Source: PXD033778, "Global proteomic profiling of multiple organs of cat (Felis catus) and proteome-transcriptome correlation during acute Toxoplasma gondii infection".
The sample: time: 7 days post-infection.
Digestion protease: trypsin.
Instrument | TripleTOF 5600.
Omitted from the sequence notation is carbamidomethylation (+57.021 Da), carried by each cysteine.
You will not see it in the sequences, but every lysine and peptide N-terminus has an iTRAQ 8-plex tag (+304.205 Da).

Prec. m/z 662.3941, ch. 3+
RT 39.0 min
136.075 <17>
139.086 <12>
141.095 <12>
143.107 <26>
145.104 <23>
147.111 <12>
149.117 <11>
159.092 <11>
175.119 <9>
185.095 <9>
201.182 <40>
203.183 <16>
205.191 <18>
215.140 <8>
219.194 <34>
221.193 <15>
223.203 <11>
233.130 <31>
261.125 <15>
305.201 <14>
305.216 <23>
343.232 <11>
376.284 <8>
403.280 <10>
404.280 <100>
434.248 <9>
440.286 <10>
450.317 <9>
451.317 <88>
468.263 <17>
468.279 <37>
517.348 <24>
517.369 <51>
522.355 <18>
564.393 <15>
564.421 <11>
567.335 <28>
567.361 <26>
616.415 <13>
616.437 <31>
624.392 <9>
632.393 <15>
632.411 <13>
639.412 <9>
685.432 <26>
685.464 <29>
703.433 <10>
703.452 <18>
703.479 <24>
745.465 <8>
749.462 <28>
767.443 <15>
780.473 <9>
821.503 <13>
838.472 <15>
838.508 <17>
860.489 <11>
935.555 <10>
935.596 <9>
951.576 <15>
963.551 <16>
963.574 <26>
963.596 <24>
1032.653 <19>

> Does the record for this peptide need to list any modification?
None to report.

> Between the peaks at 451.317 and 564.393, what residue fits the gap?
Gap 113.076: leucine or isoleucine (L/I), residue mass 113.084.

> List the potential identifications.
VIVSPYIETDLK
Probability correct: 0.99
Lower-ranked matches: none

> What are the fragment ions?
[(136.075, "imm Y"), (376.284, "a1"), (404.280, "b1"), (451.317, "y1"), (517.369, "b2"), (564.393, "y2"), (616.437, "b3"), (685.464, "b4-H2O"), (703.479, "b4"), (780.473, "y4"), (963.574, "b6")]

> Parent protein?
N-myc and STAT interactor (NMI, A0ABI7Y6Z3), residues 267 to 278.